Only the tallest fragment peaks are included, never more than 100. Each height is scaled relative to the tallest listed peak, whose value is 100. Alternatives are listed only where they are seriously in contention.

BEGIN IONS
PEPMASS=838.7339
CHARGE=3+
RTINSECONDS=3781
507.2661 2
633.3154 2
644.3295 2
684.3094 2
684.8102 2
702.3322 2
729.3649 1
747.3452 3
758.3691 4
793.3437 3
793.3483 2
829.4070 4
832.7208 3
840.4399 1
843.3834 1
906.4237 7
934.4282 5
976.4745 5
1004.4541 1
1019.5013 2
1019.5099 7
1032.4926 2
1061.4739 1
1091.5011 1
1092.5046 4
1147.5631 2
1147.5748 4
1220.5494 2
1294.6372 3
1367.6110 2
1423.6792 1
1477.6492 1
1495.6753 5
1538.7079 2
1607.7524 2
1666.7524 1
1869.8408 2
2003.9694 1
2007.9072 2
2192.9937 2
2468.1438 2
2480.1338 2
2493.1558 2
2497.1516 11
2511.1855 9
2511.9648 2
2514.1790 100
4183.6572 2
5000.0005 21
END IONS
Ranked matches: {"RYGQQC[Carbamidomethyl]LIQFEDFANHNAFR": 0.99}
Error: +5.6 ppm; Explained intensity: 67%; Bond coverage: 14 of 19; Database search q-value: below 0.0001; Order not shown by the fragments: R1-Q5, F19-R20
Fragment assignments: 2514.1790 (precursor); 1019.5099 (b8); 906.4237 (b7); 976.4745 (y8); 1495.6753 (y12); 829.4070 (y7); 758.3691 (y6); 1294.6372 (b10); 793.3437 (b6); 832.7208 (precursor-H2O+++); 2007.9072 (b16); 1147.5631 (b9); 633.3154 (b5); 684.8102 (y11++ M+1); 1367.6110 (y11); 684.3094 (y11++); 1538.7079 (b12); 1220.5494 (y10); 2192.9937 (b18); 644.3295 (y5); 507.2661 (y4); 1004.4541 (b16++); 1477.6492 (y12-H2O); 1423.6792 (b11); 843.3834 (b13++); 1091.5011 (y9); 1061.4739 (b17++)

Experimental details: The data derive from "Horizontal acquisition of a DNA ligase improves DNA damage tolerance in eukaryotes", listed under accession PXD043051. Derived from Adineta vaga. Sample conditions: material: whole animal soluble protein extract. The protease here was trypsin. Instrument used: timsTOF Pro.